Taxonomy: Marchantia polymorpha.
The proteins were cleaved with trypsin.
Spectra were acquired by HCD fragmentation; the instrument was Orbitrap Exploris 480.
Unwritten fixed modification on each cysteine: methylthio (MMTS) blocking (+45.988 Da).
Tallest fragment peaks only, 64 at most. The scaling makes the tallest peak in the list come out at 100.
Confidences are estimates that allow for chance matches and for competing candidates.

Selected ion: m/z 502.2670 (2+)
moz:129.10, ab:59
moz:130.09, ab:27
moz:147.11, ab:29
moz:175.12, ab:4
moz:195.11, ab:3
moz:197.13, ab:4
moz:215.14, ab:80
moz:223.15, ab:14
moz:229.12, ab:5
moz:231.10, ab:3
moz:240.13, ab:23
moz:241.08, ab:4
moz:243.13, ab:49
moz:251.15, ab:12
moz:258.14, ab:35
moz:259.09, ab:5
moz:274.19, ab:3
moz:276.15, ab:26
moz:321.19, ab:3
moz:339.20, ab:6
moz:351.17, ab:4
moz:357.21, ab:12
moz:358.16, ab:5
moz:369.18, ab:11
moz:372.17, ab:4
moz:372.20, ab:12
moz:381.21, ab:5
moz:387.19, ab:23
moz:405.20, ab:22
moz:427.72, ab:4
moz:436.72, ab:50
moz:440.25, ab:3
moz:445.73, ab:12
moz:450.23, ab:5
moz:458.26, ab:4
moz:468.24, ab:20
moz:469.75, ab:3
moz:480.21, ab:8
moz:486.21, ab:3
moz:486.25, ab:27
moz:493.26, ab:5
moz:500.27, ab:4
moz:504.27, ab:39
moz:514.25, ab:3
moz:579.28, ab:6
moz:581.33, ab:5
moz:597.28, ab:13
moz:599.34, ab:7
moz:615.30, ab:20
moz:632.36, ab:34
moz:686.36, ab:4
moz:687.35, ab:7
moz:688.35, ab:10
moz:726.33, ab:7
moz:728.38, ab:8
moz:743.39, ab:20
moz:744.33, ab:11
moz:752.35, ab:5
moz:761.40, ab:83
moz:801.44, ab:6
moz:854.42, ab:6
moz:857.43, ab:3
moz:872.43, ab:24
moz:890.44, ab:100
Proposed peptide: IEEKVEEK, 99%
Mods: none | Elemental formula: C43H74N10O17 | Calculated mass: 1002.5233 Da | Share of listed intensity explained: 79% | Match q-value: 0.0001 | Protein match: DEK-C domain-containing protein (AXG93_2958s1190, A0A176VFR9) | Observed mass: 1002.519 Da
Fragment matches: 890.44 is y7; 761.40 is y6; 215.14 is a2; 129.10 is y1-H2O; 436.72 is y7-H2O++; 243.13 is b2; 504.27 is y4; 258.14 is y2-H2O; 632.36 is y5; 147.11 is y1; 130.09 is y1-NH3; 486.25 is y4-H2O; 276.15 is y2; 872.43 is y7-H2O; 387.19 is y3-H2O; 405.20 is y3; 743.39 is y6-H2O; 372.20 is y6-H2O++; 445.73 is y7++; 357.21 is EKV internal; 728.38 is b6; 599.34 is b5; 339.20 is EKV-H2O internal; 381.21 is y6++; 493.26 is precursor-H2O++; 259.09 is EE internal; 581.33 is b5-H2O; 229.12 is VE internal; 358.16 is VEE internal; 500.27 is b4; 372.17 is b3; 241.08 is EE-H2O internal; 857.43 is b7; 231.10 is EE-CO internal